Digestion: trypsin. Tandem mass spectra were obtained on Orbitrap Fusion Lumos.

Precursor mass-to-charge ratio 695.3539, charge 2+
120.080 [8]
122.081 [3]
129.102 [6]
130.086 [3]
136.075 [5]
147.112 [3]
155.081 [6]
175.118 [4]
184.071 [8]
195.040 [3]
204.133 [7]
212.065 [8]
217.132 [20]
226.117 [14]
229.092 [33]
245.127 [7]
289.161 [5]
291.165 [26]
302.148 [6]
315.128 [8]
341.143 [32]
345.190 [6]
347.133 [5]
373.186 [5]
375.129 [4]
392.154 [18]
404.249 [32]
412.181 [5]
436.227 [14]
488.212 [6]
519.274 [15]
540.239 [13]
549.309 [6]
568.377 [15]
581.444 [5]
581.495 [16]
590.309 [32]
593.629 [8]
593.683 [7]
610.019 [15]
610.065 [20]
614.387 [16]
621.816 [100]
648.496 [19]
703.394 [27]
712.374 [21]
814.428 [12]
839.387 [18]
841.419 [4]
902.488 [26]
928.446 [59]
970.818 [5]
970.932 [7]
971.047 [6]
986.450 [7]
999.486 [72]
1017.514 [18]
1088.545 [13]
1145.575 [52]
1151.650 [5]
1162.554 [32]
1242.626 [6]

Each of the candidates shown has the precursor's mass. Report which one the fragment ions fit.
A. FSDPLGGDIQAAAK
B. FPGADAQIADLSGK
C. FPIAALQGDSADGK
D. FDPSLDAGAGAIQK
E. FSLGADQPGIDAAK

Selected: B, FPGADAQIADLSGK. How many b and y ions match? 3 for A, 18 for B, 6 for C, 3 for D and 3 for E.

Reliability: very high, 99%
Annotation: 621.816 (y13++), 1145.575 (y12), 341.143 (int PGAD), 404.249 (y4), 590.309 (y6), 703.394 (y7), 291.165 (y3), 902.488 (y9), 217.132 (a2), 1017.514 (y10), 519.274 (y5), 226.117 (int PGA), 540.239 (int PGADAQ), 1088.545 (y11), 814.428 (y8-NH3), 315.128 (int DAQ), 120.080 (immonium F), 245.127 (b2), 986.450 (b10), 204.133 (y2), 155.081 (int PG), 488.212 (b5), 302.148 (b3), 129.102 (y1-H2O), 345.190 (a4), 1242.626 (y13), 412.181 (int PGADA), 373.186 (b4), 147.112 (y1), 130.086 (y1-NH3)
Probable second peptide in the scan: NNYASEYIFNR (2+), giving 175.118 (y1), 229.092 (b2), 289.161 (y2), 392.154 (b3), 436.227 (y3), 549.309 (y4), 712.374 (y5), 841.419 (y6), 928.446 (y7), 999.486 (y8)